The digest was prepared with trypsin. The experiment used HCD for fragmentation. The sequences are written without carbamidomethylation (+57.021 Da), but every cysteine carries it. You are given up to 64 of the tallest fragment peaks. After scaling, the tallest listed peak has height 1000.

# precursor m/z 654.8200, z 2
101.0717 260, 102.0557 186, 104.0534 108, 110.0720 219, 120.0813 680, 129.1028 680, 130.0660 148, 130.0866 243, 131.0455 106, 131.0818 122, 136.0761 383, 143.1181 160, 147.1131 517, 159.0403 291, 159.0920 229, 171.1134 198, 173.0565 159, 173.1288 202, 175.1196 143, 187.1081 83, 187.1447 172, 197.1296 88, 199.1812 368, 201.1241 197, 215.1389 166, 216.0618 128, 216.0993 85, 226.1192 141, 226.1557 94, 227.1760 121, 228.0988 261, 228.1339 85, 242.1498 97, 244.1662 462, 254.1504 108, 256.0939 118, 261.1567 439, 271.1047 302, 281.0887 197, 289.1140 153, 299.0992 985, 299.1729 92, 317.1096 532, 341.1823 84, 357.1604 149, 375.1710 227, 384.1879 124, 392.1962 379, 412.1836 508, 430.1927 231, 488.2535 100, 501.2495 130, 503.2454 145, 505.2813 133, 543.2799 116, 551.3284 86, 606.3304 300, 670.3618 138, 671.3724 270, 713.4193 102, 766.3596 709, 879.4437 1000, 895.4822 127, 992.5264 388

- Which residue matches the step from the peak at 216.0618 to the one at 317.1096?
  The residue mass of threonine (T) is 101.0477, which matches the gap of 101.0478.

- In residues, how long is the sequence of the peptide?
  Number of residues: 11.

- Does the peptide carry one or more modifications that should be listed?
  Modified: yes (carbamylation on the N-terminus).

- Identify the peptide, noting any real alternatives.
  [Carbamyl]-DGTILCTLMNK (0.99)

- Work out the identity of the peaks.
  104.0534	immonium M
129.1028	y1-H2O
130.0866	y1-NH3
131.0455	a1
147.1131	y1
159.0403	b1
187.1447	TI-CO internal
197.1296	TI-H2O internal
199.1812	IL-CO internal
215.1389	TI internal
216.0618	b2
227.1760	IL internal
261.1567	y2
289.1140	a3
299.0992	b3-H2O
317.1096	b3
375.1710	y3-NH3
392.1962	y3
412.1836	b4-H2O
430.1927	b4
488.2535	y4-NH3
505.2813	y4
543.2799	b5
606.3304	y5
766.3596	y6
879.4437	y7
992.5264	y8

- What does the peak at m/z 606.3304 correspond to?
  Assignment for m/z 606.3304: y5, i.e. the last 5 residues (TLMNK), charge 1+.

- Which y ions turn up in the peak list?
  y1, y2, y3, y4, y5, y6, y7 and y8.